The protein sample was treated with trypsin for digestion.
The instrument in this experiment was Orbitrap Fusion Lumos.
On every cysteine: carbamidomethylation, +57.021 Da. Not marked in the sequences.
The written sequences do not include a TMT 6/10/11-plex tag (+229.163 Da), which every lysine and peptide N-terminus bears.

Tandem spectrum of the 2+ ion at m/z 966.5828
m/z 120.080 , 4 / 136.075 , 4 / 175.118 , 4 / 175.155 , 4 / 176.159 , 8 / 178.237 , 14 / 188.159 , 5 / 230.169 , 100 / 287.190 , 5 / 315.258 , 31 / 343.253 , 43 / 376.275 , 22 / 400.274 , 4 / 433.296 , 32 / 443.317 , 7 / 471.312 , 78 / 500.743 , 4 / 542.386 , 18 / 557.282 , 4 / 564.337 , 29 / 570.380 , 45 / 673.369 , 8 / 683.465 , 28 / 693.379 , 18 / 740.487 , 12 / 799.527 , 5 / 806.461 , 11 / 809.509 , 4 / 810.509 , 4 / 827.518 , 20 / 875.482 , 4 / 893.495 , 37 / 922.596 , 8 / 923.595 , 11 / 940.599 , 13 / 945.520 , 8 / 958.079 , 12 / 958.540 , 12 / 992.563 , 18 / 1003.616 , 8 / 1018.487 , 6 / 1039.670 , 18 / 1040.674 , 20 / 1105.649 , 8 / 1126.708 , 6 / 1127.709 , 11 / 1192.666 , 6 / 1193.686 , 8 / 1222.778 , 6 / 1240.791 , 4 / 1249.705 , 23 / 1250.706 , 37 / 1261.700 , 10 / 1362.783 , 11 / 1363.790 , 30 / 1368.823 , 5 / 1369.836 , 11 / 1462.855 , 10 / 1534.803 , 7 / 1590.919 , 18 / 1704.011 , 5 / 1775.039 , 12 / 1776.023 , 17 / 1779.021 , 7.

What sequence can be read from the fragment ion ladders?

The precursor at m/z 966.5828, charge 2+, has a neutral mass of 1931.151 Da.

For the y series, read from the C-terminus and start from water plus a proton (19.018):
y1 376.275: +357.257 = K(+229.16)
y2 433.296: +57.021 = G
y3 564.337: +131.041 = M
y4 693.379: +129.042 = E
y5 806.461: +113.082 = L/I
y6 893.495: +87.034 = S
y7 992.563: +99.068 = V
y8 1105.649: +113.086 = L/I
y10 1249.705: +144.056 = tentatively G + S, order unknown
y11 1362.783: +113.078 = L/I
From the final y ion to the full peptide (MH+): 569.38 = an unread stretch

Start at 1.007 (a proton) and follow the b series from the N-terminus:
b1 343.253: +342.246 = L/I with the terminal +229.16
b2 471.312: +128.059 = Q
b3 570.380: +99.068 = V
b4 683.465: +113.085 = L/I
b5 740.487: +57.022 = G
b6 827.518: +87.031 = S
b7 940.599: +113.081 = L/I
b8 1039.670: +99.071 = V
b9 1126.708: +87.038 = S
b11 1368.823: +242.115 = tentatively E + L/I, or N + Q, order unknown
From the last b ion to the whole peptide (MH+, less water): 545.32 = an unread stretch

The sequence assigned to this spectrum is IQVLGSLVSLEMGK, and its computed mass is 1931.153 Da. Note that the steps do not separate L from I.

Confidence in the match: 99%
Ions assigned: y1 at 376.275 | y2 at 433.296 | y3 at 564.337 | y4 at 693.379 | y5 at 806.461 | y6 at 893.495 | y7 at 992.563 | y8 at 1105.649 | y10 at 1249.705 | y11 at 1362.783 | b1 at 343.253 | b2 at 471.312 | b3 at 570.380 | b4 at 683.465 | b5 at 740.487 | b6 at 827.518 | b7 at 940.599 | b8 at 1039.670 | b9 at 1126.708 | b11 at 1368.823 | y6-H2O at 875.482 | b6-H2O at 809.509 | b7-H2O at 922.596 | a1 at 315.258 | a2 at 443.317 | a3 at 542.386 | a6 at 799.527 | intact tag at 230.169 | b8 M+1 at 1040.674